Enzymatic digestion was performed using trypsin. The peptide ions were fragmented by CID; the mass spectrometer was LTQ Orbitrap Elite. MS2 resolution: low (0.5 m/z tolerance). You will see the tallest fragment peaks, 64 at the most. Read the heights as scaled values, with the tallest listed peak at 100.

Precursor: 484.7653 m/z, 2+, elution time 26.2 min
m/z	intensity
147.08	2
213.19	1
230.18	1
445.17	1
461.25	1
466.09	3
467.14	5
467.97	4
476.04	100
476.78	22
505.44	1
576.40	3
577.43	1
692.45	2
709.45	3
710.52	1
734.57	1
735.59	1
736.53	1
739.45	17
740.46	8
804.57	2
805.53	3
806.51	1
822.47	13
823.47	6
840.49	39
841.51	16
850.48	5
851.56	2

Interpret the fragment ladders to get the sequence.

The precursor has m/z 484.7653 and charge 2+, which gives a neutral mass of 967.516 Da.

y ladder, starting at 19.018 for water plus a proton, read from the C-terminus:
y 576.40: +557.38 = an unresolved gap
y 739.45: +163.05 = Y
y 840.49: +101.04 = T
Last y -> MH+ (whole peptide): 128.03 = K/Q

b fragments, read from the N-terminus, starting with one proton (1.007):
b2 230.18: +229.17 = perhaps D + N, or K/Q + T (order unknown)
b 709.45: +479.27 = an unresolved gap
b 822.47: +113.02 = L/I
The last b ion falls 128.04 short of MH+ minus water, which corresponds to K/Q

Between the cleavages of b 709.45 and y 576.40, by the precursor mass: 316.32 = an unresolved gap

That gives (K/Q)TY[316.32 Da]L(K/Q); these steps do not settle the rest. L = Leu or Ile.

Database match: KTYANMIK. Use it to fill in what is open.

- ANM: calculated 316.121, observed 316.32
Calculated mass 967.516 Da; observed 967.516 Da.

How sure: almost certain
Annotation: 213.19 (b2-NH3), 230.18 (b2), 476.04 (parent-H2O(2+)), 576.40 (y5), 577.43 (y5 M+1), 709.45 (b6), 710.52 (b6 M+1), 739.45 (y6), 740.46 (y6 M+1), 805.53 (b7-NH3), 806.51 (b7-NH3 M+1), 822.47 (b7), 840.49 (y7), 841.51 (y7 M+1)